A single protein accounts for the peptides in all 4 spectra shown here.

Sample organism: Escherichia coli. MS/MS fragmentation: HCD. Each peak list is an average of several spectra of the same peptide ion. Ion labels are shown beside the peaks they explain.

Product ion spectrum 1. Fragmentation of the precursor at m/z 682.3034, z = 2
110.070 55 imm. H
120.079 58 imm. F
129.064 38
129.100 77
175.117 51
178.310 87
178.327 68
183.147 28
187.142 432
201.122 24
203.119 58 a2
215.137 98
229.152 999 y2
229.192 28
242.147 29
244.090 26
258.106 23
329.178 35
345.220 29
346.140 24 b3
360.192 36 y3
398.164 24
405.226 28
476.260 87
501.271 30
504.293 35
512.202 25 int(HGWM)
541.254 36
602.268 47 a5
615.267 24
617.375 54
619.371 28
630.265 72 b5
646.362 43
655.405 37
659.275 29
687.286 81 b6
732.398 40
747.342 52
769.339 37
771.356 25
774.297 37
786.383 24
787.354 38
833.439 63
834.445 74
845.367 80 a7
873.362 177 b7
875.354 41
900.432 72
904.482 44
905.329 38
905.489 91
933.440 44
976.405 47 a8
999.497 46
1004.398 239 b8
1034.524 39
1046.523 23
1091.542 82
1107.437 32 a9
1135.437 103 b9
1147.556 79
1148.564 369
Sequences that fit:
1. MVDFHGWMMPL, 99%

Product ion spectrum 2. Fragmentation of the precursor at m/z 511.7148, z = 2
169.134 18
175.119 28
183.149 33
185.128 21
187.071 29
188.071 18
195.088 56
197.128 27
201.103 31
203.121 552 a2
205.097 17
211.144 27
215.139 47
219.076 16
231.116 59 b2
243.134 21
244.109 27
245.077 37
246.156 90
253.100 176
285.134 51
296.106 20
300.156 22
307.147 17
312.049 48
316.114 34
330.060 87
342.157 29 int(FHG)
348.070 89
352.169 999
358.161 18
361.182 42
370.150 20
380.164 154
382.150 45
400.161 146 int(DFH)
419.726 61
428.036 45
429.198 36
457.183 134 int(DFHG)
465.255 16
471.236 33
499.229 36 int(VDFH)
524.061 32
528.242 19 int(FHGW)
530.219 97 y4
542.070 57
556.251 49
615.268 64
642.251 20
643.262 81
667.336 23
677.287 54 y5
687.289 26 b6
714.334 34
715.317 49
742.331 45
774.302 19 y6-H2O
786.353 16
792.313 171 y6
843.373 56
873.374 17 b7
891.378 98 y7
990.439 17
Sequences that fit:
1. MVDFHGWM, 99%

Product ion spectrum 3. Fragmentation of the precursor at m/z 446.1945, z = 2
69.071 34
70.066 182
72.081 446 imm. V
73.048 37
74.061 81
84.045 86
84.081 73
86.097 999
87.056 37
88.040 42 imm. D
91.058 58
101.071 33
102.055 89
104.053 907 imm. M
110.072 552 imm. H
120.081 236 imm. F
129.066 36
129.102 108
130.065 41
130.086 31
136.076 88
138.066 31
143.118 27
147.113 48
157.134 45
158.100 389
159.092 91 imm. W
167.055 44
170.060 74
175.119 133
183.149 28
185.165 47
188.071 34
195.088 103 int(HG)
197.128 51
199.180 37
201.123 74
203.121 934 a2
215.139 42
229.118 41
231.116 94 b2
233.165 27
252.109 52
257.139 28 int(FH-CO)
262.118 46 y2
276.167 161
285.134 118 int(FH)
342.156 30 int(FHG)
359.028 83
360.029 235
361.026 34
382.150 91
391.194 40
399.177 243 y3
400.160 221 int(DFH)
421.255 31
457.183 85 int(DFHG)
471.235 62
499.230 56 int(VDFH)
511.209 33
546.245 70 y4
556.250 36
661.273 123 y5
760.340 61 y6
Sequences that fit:
1. MVDFHGW, 99%

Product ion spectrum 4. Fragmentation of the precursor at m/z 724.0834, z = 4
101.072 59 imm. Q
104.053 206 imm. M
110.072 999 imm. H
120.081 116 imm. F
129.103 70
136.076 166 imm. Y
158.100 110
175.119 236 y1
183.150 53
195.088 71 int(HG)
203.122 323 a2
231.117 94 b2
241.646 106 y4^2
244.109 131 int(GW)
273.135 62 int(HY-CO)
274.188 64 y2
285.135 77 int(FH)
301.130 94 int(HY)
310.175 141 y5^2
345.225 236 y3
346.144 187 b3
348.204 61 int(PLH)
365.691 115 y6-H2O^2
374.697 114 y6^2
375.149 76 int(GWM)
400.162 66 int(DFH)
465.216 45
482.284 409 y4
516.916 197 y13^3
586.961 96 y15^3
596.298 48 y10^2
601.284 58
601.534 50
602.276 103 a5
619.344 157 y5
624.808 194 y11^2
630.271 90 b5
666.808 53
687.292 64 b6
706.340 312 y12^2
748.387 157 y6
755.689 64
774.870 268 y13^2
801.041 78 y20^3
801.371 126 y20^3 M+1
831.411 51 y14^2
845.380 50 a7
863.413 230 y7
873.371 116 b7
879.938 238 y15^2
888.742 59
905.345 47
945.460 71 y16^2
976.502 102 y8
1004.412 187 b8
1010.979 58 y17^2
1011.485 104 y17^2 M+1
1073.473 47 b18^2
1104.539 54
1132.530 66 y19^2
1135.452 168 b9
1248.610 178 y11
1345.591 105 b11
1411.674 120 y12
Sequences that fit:
1. MVDFHGWMMPLHYGSQIDEHHAVR, 99%

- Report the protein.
  Aminomethyltransferase (gcvT, P27248).

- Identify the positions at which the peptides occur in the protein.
  MVDFHGW (18-24), MVDFHGWM (18-25), MVDFHGWMMPL (18-28), MVDFHGWMMPLHYGSQIDEHHAVR (18-41).

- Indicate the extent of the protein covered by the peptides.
  The protein has 364 residues and they cover 24 of them (7%).